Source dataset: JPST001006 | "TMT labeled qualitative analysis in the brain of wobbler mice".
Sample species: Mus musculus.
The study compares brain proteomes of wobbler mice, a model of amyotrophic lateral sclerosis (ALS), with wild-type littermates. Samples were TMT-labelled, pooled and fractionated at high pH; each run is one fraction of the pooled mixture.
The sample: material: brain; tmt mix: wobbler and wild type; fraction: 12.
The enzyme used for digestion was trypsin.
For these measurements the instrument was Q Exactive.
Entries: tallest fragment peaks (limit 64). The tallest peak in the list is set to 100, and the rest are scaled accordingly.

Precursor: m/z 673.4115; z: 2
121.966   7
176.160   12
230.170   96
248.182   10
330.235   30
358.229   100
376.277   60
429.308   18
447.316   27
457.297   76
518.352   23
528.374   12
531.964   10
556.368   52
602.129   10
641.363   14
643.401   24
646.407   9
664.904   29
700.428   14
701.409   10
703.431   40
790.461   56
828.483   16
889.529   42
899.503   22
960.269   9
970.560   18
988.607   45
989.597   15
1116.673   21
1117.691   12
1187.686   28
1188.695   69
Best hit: (+229.16)-QVVSGQAAK(+229.16)
Chance of being right: 0.99
PTMs: a TMT 6/10/11-plex tag on the N-terminus and a TMT 6/10/11-plex tag on K9
Formula: C53[13C]8H106N14[15N]2O17
Theoretical neutral mass: 1344.8131 Da
Mass error: -3.5 ppm
Explained intensity: 78%
Protein: Microtubule-associated protein 6 (Map6, Q7TSJ2)
Location: 530-538
Protein's organism: Mus musculus
Neutral mass: 1344.808 Da
Fragment matches: 376.277 y1 | 447.316 y2 | 518.352 y3 | 646.407 y4 | 703.431 y5 | 790.461 y6 | 889.529 y7 | 988.607 y8 | 358.229 b1 | 457.297 b2 | 556.368 b3 | 643.401 b4 | 700.428 b5 | 828.483 b6 | 899.503 b7 | 970.560 b8 | 330.235 a1 | 429.308 a2 | 528.374 a3 | 664.904 parent-17^2+ | 230.170 cleaved tag